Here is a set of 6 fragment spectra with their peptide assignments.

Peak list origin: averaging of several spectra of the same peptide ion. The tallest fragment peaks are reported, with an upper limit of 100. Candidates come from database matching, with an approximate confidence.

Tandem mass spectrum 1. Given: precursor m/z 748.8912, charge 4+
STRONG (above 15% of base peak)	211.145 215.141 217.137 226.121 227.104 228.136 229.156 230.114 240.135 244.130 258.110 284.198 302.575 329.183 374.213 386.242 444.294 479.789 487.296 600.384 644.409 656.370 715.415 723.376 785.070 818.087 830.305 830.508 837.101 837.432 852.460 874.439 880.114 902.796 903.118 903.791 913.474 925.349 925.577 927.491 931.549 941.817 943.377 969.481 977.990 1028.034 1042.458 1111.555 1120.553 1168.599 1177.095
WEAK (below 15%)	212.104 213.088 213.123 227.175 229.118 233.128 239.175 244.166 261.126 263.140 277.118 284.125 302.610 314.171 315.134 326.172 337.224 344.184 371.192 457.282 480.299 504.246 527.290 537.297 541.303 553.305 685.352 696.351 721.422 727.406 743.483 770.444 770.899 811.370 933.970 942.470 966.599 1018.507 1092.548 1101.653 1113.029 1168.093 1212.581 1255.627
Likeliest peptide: GLLAEGVLGEVAYFESHFDRFRPQVR (confidence 90%)
Labelled peaks: {"internal-AEG": 258.110, "b3": 284.198, "internal-LAE": 314.171, "b4-H2O": 337.224, "internal-LAEG": 371.192, "y7++": 479.789, "y7++ isotope": 480.299, "y8++": 537.297, "b6": 541.303, "y16+++": 685.352, "y19+++": 785.070, "y20+++": 818.087, "y21+++": 837.101, "y21+++ isotope": 837.432, "y22+++": 880.114, "y23+++": 903.791, "y14-NH3++": 933.970, "y14++": 942.470, "y15-NH3++": 969.481, "y15++": 977.990, "y16-H2O++": 1018.507, "y18-H2O++": 1111.555, "y18++": 1120.553, "y19-H2O++": 1168.093, "y19-NH3++": 1168.599, "y19++": 1177.095}

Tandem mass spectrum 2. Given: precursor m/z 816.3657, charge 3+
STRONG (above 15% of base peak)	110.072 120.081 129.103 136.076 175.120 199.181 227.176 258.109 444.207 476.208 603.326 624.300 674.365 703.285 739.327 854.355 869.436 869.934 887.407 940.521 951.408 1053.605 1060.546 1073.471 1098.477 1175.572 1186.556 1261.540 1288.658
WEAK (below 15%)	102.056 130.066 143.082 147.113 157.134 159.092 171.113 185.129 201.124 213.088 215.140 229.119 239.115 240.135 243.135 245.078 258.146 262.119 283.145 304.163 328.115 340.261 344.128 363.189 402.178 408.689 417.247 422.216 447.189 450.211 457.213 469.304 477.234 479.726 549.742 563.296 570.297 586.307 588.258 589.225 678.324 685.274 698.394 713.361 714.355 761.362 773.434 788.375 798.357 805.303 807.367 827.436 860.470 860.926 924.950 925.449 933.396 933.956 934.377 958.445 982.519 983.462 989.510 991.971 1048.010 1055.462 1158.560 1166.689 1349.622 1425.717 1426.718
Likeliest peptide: HTYWDIAADIYFPDDFNSEK (confidence 99%)
Labelled peaks: {"imm E": 102.056, "imm H": 110.072, "imm F": 120.081, "y1-H2O": 129.103, "imm Y": 136.076, "internal-AA": 143.082, "y1": 147.113, "internal-IA-CO": 157.134, "imm W": 159.092, "internal-IA": 185.129, "internal-DI-CO": 201.124, "internal-PD": 213.088, "internal-DI": 229.119, "b2": 239.115, "internal-AAD": 258.109, "y2-H2O": 258.146, "internal-FN": 262.119, "internal-PDD": 328.115, "y3": 363.189, "b3": 402.178, "b6++": 408.689, "b7++": 444.207, "y8++": 476.208, "y4": 477.234, "b8++": 479.726, "y9++": 549.742, "b4": 588.258, "internal-PDDFN": 589.225, "y5": 624.300, "b5-H2O": 685.274, "b5": 703.285, "y6": 739.327, "b13-H2O++": 788.375, "b6-H2O": 798.357, "y14-H2O++": 807.367, "y7": 854.355, "b7": 887.407, "y8-H2O": 933.396, "y8-NH3": 934.377, "y8": 951.408, "b8": 958.445, "b9-H2O": 1055.462, "b9": 1073.471, "y9": 1098.477, "a10": 1158.560, "b10": 1186.556, "y10": 1261.540, "b11": 1349.622}

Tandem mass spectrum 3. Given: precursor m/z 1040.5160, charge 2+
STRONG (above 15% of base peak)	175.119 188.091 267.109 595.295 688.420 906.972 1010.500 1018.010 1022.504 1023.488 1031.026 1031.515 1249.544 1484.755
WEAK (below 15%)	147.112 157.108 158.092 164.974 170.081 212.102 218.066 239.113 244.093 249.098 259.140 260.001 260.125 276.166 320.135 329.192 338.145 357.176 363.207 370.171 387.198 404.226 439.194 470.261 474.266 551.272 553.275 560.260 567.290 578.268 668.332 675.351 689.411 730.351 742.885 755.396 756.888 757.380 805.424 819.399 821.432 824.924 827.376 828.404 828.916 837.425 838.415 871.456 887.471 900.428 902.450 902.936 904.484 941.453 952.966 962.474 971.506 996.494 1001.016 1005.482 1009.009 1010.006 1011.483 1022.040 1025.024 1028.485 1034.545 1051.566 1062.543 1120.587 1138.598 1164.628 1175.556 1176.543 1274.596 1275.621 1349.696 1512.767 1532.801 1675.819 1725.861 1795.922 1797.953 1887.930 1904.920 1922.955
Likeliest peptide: HEATRPLVFSPN(+0.98)YYQTR (confidence 98%)
Labelled peaks: {"y1-H2O": 157.108, "y1-NH3": 158.092, "y1": 175.119, "a2": 239.113, "b2-H2O": 249.098, "y2-NH3": 259.140, "b2": 267.109, "y2": 276.166, "b3-H2O": 320.135, "internal-ATR": 329.192, "b3": 338.145, "y3-NH3": 387.198, "y3": 404.226, "b4": 439.194, "y4": 567.290, "b5-NH3": 578.268, "b5": 595.295, "y5": 730.351, "b13++": 757.380, "b7": 805.424, "y13++": 821.432, "y6-H2O": 827.376, "b8-NH3": 887.471, "b15++": 902.936, "p-H2O++": 1031.515, "b9-NH3": 1034.545, "b9": 1051.566, "b10-H2O": 1120.587, "b10": 1138.598, "y9": 1176.543, "y14-NH3": 1725.861, "y15-H2O": 1795.922}

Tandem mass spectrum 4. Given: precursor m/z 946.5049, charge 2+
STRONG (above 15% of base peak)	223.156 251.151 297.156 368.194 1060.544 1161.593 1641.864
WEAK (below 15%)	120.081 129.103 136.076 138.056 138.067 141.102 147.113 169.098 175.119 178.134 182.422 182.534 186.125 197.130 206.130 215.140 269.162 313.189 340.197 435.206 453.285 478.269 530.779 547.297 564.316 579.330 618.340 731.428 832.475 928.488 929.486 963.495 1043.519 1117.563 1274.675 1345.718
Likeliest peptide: HIPAQALTPPSAELQYR (confidence 99%)
Labelled peaks: {"imm Y": 136.076, "internal-PA-CO": 141.102, "internal-PA": 169.098, "y1": 175.119, "internal-LT-H2O": 197.130, "internal-LT": 215.140, "a2": 223.156, "b2": 251.151, "internal-PAQ": 297.156, "internal-QAL": 313.189, "internal-PAQA": 368.194, "y9++": 530.779, "b5": 547.297, "y4": 579.330, "b6": 618.340, "b7": 731.428, "b8": 832.475, "y8": 963.495, "y9-NH3": 1043.519, "y9": 1060.544, "y10": 1161.593, "y11": 1274.675, "y12": 1345.718, "y15": 1641.864}

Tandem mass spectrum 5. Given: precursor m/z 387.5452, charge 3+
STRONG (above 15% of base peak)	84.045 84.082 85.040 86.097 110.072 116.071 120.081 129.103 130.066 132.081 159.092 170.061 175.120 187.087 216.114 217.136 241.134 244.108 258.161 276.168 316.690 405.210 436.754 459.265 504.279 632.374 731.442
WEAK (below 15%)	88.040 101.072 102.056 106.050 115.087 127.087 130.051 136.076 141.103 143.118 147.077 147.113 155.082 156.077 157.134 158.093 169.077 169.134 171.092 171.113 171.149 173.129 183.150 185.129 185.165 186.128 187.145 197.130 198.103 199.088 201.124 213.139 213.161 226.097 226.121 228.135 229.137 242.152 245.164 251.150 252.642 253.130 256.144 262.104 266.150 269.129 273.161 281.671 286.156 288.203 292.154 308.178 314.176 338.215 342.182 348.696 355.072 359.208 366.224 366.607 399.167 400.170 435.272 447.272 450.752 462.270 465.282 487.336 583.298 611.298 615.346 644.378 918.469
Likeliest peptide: GWWVKVETR (confidence 99%)
Labelled peaks: {"imm E-H2O": 84.045, "imm K-NH3": 84.082, "imm E": 102.056, "y1-NH3": 158.093, "imm W": 159.092, "y1": 175.120, "a2": 216.114, "b2-H2O": 226.097, "b2": 244.108, "y4++": 252.642, "y2-H2O": 258.161, "y2": 276.168, "y5-NH3++": 308.178, "y5++": 316.690, "y6++": 366.224, "y3": 405.210, "y7-NH3++": 450.752, "y7++": 459.265, "y4": 504.279, "y5-NH3": 615.346, "y5": 632.374, "y6": 731.442}

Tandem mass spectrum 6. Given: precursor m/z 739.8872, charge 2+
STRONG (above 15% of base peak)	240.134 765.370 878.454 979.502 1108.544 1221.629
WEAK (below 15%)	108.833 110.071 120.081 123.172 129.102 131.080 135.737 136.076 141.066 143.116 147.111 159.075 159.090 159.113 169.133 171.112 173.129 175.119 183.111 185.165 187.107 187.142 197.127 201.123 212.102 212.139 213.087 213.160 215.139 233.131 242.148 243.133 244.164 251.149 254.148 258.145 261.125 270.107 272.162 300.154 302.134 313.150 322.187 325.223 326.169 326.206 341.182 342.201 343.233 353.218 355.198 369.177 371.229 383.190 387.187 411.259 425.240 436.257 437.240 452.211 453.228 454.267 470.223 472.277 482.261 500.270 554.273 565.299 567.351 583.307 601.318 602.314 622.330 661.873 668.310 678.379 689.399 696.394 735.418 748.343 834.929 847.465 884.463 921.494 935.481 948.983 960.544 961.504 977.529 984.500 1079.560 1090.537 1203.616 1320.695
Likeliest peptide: GTVLETLPNTMFR (confidence 99%)
Labelled peaks: {"imm F": 120.081, "a2": 131.080, "b2-H2O": 141.066, "b2": 159.075, "internal-TV-CO": 173.129, "y1": 175.119, "internal-TV-H2O": 183.111, "internal-VL-CO": 185.165, "internal-TL-CO": 187.142, "internal-TL-H2O": 197.127, "internal-TV": 201.123, "internal-PN": 212.102, "internal-VL": 213.160, "internal-TL": 215.139, "b3-H2O": 240.134, "internal-LE": 243.133, "b3": 258.145, "internal-PNT": 313.150, "y2": 322.187, "internal-VLE": 342.201, "a4": 343.233, "b4-H2O": 353.218, "b4": 371.229, "y6++": 383.190, "y3": 453.228, "a5": 472.277, "b5-H2O": 482.261, "b5": 500.270, "y4": 554.273, "b6-H2O": 583.307, "b6": 601.318, "y10-H2O++": 602.314, "b7-H2O": 696.394, "y6-NH3": 748.343, "y6": 765.370, "y7": 878.454, "y8": 979.502, "y9-H2O": 1090.537, "y9": 1108.544, "y10-H2O": 1203.616, "y10": 1221.629, "y11": 1320.695}

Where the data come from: Source species: Escherichia coli. The experiment used HCD for fragmentation.